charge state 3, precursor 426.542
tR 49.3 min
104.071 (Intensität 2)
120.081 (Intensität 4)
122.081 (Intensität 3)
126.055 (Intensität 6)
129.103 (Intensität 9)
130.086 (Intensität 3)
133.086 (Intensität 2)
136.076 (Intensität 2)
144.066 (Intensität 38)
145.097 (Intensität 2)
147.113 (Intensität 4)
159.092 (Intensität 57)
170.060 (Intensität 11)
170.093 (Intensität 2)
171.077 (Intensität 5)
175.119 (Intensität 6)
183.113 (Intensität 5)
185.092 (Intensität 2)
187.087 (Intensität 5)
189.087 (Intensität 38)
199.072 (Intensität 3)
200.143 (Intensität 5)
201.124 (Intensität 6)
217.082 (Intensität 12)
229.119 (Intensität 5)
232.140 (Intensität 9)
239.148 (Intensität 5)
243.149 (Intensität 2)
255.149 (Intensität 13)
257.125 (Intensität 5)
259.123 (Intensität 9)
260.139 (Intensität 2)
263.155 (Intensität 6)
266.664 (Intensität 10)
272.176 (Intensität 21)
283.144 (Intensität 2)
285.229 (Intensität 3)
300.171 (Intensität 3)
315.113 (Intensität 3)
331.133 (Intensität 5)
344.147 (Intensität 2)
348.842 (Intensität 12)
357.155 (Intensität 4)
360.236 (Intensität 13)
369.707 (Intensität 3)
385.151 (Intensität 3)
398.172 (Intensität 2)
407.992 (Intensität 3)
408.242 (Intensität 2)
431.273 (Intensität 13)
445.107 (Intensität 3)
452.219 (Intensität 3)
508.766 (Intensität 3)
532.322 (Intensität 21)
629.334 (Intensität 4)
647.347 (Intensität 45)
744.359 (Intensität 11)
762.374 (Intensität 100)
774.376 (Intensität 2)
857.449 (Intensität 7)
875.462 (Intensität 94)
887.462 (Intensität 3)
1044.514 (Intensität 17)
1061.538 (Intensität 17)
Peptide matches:
1. DTWLDDTAKGR (0.99)
Formula: C54H84N16O20 | Monoisotopic mass: 1276.6048 Da | Intensity explained: 72% | Cleavages seen: 9 of 10 | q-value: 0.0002 | Protein match: Cytoplasmic dynein 1 heavy chain 1 (DYNC1H1, Q14204) | Organism: Homo sapiens | Precursor neutral mass: 1276.604 Da | Stretches of unproven order: D1-T2
Fragment matches:
104.071 (Intensität 2) unassigned
120.081 (Intensität 4) unassigned
122.081 (Intensität 3) unassigned
126.055 (Intensität 6) unassigned
129.103 (Intensität 9) unassigned
130.086 (Intensität 3) unassigned
133.086 (Intensität 2) unassigned
136.076 (Intensität 2) unassigned
144.066 (Intensität 38) unassigned
145.097 (Intensität 2) unassigned
147.113 (Intensität 4) unassigned
159.092 (Intensität 57) imm(W)
170.060 (Intensität 11) unassigned
170.093 (Intensität 2) unassigned
171.077 (Intensität 5) unassigned
175.119 (Intensität 6) y1
183.113 (Intensität 5) unassigned
185.092 (Intensität 2) unassigned
187.087 (Intensität 5) unassigned
189.087 (Intensität 38) a2
199.072 (Intensität 3) b2-H2O
200.143 (Intensität 5) unassigned
201.124 (Intensität 6) internal LD-CO
217.082 (Intensität 12) b2
229.119 (Intensität 5) internal LD
232.140 (Intensität 9) y2
239.148 (Intensität 5) unassigned
243.149 (Intensität 2) unassigned
255.149 (Intensität 13) unassigned
257.125 (Intensität 5) unassigned
259.123 (Intensität 9) unassigned
260.139 (Intensität 2) unassigned
263.155 (Intensität 6) unassigned
266.664 (Intensität 10) y5^2
272.176 (Intensität 21) internal WL-CO
283.144 (Intensität 2) unassigned
285.229 (Intensität 3) unassigned
300.171 (Intensität 3) internal WL
315.113 (Intensität 3) unassigned
331.133 (Intensität 5) unassigned
344.147 (Intensität 2) internal LDD
348.842 (Intensität 12) unassigned
357.155 (Intensität 4) unassigned
360.236 (Intensität 13) y3
369.707 (Intensität 3) unassigned
385.151 (Intensität 3) b3-H2O
398.172 (Intensität 2) unassigned
407.992 (Intensität 3) unassigned
408.242 (Intensität 2) unassigned
431.273 (Intensität 13) y4
445.107 (Intensität 3) unassigned
452.219 (Intensität 3) unassigned
508.766 (Intensität 3) unassigned
532.322 (Intensität 21) y5
629.334 (Intensität 4) y6-H2O
647.347 (Intensität 45) y6
744.359 (Intensität 11) y7-H2O
762.374 (Intensität 100) y7
774.376 (Intensität 2) unassigned
857.449 (Intensität 7) y8-H2O
875.462 (Intensität 94) y8
887.462 (Intensität 3) unassigned
1044.514 (Intensität 17) y9-NH3
1061.538 (Intensität 17) y9

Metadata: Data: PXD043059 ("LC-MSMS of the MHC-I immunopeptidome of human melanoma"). This sample is of Homo sapiens origin. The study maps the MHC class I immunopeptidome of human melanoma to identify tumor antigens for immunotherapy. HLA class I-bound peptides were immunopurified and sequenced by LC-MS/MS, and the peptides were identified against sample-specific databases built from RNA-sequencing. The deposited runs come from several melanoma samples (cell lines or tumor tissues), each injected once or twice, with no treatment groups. Sample details: extract: MHC class I immunoprecipitated peptides. Prep note: protease digestion skipped. Instrument = orbitrap.